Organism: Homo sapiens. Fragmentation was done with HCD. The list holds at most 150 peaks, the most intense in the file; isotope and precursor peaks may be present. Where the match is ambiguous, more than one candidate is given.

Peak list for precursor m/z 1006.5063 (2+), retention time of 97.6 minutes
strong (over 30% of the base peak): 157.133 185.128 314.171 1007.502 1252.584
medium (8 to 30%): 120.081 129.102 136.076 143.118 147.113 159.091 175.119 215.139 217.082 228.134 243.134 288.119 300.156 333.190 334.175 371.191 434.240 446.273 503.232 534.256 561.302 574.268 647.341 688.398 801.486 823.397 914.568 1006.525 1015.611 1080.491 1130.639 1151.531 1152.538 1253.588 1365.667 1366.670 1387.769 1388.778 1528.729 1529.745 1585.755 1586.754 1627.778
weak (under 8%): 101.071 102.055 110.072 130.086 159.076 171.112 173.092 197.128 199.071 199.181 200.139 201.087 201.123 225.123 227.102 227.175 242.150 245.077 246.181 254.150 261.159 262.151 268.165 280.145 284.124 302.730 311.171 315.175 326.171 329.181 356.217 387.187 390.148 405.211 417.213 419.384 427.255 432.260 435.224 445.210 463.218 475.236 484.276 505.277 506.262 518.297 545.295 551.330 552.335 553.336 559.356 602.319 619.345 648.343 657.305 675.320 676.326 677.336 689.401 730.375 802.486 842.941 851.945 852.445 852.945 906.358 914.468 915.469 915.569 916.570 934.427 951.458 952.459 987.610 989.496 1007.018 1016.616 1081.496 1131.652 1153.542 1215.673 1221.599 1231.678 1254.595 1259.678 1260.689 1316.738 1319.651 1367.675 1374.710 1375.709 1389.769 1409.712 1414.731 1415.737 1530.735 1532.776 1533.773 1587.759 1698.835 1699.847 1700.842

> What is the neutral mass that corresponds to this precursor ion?
Neutral mass: 2010.998 Da; formula: (m/z − 1.00728) × 2.

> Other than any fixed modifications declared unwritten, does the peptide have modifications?
None to report.

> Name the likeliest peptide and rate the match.
AIELGYLTAEQFDEWVK
ID confidence: 99%

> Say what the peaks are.
101.071,imm(Q)
102.055,imm(E)
120.081,imm(F)
129.102,y1-H2O
130.086,y1-NH3
136.076,imm(Y)
143.118,internal LG-CO
147.113,y1
157.133,a2
159.091,imm(W)
171.112,internal LG
173.092,internal TA
185.128,b2
197.128,internal LT-H2O
201.087,internal AE
215.139,internal LT
217.082,internal DE-CO
225.123,internal IE-H2O
243.134,internal IE
245.077,internal DE
246.181,y2
300.156,internal ELG
314.171,b3
315.175,b3 isotope
334.175,internal LGY
356.217,internal IEL
427.255,b4
432.260,y3
435.224,internal GYLT
463.218,internal ELGY
484.276,b5
561.302,y4
619.345,a6
647.341,b6
648.343,b6 isotope
676.326,y5
677.336,y5 isotope
823.397,y6
934.427,y7-NH3
951.458,y7
952.459,y7 isotope
1080.491,y8
1081.496,y8 isotope
1151.531,y9
1152.538,y9 isotope
1153.542,y9 2nd isotope
1252.584,y10
1253.588,y10 isotope
1254.595,y10 2nd isotope
1319.651,b12-NH3
1365.667,y11
1366.670,y11 isotope
1367.675,y11 2nd isotope
1528.729,y12
1529.745,y12 isotope
1585.755,y13
1586.754,y13 isotope
1587.759,y13 2nd isotope
1698.835,y14
1699.847,y14 isotope
1700.842,y14 2nd isotope

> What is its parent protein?
Fumarate hydratase, mitochondrial (FH, P07954), residues 486 to 502.

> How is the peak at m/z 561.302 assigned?
The ion y4 accounts for m/z 561.302: the last 4 residues (EWVK), charge 1+.

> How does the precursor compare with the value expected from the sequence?
The expected m/z is 1006.5042, making the error +2.1 ppm.

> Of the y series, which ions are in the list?
y1, y2, y3, y4, y5, y6, y7, y8, y9, y10, y11, y12, y13 and y14.